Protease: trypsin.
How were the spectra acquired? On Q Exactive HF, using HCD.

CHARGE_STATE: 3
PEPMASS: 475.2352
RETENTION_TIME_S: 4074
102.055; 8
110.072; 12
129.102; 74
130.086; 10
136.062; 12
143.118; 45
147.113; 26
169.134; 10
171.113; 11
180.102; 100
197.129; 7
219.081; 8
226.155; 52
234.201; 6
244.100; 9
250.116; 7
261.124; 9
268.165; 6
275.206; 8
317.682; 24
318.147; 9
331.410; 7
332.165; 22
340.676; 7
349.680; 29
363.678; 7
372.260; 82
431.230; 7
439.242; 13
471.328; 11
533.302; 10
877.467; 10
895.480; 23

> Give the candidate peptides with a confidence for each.
1) LM(ox)AVES(ph)PEVPKK	99%

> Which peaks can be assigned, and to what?
102.06	imm(E)
129.10	y1-H2O
130.09	y1-NH3
147.11	y1
197.13	b2-CH4SO
261.12	b2
268.17	b3-CH4SO
275.21	y2
318.15	int. M(ox)AV
332.17	b3
372.26	y3
431.23	b4
471.33	y4
533.30	y10-H3PO4++
895.48	y8-H3PO4